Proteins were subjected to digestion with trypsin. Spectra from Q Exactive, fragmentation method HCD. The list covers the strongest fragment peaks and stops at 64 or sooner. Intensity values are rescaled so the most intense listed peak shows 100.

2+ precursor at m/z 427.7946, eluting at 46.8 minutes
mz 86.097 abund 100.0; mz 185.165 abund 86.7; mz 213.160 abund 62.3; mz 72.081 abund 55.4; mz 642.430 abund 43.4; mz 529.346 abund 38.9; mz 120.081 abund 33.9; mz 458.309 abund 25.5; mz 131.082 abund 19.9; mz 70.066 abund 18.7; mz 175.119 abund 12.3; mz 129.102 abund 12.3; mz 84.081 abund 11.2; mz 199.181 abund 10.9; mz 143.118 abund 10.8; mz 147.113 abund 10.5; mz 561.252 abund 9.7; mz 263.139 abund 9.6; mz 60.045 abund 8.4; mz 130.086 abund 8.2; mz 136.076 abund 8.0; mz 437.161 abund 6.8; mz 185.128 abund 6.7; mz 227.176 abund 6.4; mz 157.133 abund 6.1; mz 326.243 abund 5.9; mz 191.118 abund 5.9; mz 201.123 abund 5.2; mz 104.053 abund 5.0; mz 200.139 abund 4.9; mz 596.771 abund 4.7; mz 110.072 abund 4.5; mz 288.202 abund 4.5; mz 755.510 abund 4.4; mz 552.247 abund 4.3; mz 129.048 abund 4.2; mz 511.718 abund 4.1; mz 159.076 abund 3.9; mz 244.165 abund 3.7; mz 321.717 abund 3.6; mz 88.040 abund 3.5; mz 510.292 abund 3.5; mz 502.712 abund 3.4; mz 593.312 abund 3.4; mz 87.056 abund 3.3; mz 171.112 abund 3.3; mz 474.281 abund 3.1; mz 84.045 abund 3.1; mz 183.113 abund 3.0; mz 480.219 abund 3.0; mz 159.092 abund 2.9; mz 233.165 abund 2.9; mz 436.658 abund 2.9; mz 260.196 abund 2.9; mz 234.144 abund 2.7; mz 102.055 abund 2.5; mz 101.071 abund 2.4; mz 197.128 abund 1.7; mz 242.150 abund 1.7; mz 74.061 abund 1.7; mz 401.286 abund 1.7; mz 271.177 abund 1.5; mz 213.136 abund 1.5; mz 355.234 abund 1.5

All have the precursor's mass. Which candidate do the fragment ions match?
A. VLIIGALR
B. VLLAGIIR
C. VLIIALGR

Best fit: B
Counting the matched b and y ions gives 8 for A, 10 for B and 7 for C.

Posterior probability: 99%
Peak annotations:
Imm-L/I	86.097
a2	185.165
b2	213.160
Imm-V	72.081
y6	642.430
y5	529.346
y4	458.309
y1	175.119
int(LL-CO)	199.181
int(GI-CO)	143.118
int(LA)	185.128
int(LL)	227.176
int(LA-CO)	157.133
b3	326.243
y2	288.202
y7	755.510
y6++	321.717
int(GI)	171.112
int(LAG)	242.150
y3	401.286
y2-NH3	271.177
int(LLAG)	355.234